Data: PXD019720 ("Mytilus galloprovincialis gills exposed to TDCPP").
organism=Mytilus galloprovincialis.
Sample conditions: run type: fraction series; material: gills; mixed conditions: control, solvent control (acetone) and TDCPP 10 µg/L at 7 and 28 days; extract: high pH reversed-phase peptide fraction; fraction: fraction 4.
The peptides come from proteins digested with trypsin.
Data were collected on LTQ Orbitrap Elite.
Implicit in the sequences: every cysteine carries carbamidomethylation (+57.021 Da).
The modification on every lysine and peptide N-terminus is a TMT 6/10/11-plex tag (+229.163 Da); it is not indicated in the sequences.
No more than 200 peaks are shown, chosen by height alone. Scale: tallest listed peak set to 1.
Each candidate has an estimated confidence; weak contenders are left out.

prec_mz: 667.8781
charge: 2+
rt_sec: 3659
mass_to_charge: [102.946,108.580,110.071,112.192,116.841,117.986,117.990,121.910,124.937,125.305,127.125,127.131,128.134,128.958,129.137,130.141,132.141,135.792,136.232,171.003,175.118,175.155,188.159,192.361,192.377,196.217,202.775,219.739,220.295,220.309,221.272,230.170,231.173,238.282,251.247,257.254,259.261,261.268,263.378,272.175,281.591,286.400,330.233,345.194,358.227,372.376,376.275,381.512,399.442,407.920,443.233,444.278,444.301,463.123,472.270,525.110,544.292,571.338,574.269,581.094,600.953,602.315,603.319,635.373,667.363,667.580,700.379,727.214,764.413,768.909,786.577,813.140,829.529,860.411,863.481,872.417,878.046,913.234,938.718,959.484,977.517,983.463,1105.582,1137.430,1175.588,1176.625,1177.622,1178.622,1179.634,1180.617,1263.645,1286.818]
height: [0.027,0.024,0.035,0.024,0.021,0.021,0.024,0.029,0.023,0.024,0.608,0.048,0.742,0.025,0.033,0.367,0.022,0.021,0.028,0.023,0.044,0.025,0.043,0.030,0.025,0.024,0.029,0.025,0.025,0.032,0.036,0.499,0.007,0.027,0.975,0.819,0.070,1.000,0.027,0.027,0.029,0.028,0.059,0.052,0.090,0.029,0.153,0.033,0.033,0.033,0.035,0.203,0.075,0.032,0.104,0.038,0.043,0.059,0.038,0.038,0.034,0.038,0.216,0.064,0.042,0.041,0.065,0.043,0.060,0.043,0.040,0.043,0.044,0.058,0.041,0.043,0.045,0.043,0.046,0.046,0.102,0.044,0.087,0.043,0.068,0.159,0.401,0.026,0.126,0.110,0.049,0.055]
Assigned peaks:
376.28: y1 +K
635.37: y3 +CV
764.41: y4 +E
863.48: y5 +V
977.52: y6 +N
358.23: b1 +Q
472.27: b2 +N
571.34: b3 +V
700.38: b4 +E
860.41: b5 +C
959.48: b6 +V
330.23: a1
444.28: a2
230.17: intact tag
127.13: reporter ion
127.13: reporter ion
128.13: reporter ion
129.14: reporter ion
130.14: reporter ion
231.17: intact tag 13C
Putative IDs:
1. QNVECVK - 90%
PTMs: only the fixed ones; Molecular formula: C51[13C]8H101N13[15N]2O17S; Calculated monoisotopic mass: 1333.7430 Da; Precursor mass error: -1.0 ppm; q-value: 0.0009; Organism: Mytilus galloprovincialis; Observed mass: 1333.742 Da